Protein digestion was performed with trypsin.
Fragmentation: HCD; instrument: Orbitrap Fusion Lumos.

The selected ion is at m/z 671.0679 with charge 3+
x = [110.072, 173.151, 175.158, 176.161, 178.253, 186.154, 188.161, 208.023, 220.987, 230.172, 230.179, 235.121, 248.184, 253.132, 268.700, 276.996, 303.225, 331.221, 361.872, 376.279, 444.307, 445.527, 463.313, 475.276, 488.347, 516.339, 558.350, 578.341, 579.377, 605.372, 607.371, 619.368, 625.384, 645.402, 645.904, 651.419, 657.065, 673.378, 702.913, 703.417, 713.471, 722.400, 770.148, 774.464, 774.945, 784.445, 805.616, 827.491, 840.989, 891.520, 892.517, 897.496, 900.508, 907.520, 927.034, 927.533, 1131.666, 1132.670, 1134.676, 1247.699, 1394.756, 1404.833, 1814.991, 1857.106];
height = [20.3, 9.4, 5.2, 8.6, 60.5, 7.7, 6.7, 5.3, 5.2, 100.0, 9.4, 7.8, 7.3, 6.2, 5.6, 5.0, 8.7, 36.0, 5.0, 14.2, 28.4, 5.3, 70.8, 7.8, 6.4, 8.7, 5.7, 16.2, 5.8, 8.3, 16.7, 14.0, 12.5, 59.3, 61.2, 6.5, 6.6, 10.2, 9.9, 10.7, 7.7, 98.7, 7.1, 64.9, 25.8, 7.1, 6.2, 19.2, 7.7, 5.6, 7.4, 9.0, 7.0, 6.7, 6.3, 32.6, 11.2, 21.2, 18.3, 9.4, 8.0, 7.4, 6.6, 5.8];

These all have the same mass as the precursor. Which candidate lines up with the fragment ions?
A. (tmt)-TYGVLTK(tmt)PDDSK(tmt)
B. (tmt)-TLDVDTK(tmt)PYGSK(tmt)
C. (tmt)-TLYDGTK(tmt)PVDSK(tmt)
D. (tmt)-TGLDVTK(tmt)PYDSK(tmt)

Candidate C, (tmt)-TLYDGTK(tmt)PVDSK(tmt). Counting the matched b and y ions gives 6 for A, 7 for B, 15 for C and 6 for D.

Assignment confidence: 0.99
Annotation: [(230.172, "cleaved tag"), (303.225, "a1"), (331.221, "b1"), (376.279, "y1"), (444.307, "b2"), (463.313, "y2"), (516.339, "int. GTK(tmt)"), (578.341, "y3"), (579.377, "a3"), (607.371, "b3"), (619.368, "b7^2+"), (645.402, "y8^2+"), (645.904, "y8^2+ iso1"), (702.913, "y9^2+"), (703.417, "y9^2+ iso1"), (722.400, "b4"), (774.464, "y5"), (774.945, "b10^2+"), (784.445, "y10^2+"), (840.989, "y11^2+"), (1404.833, "y9")]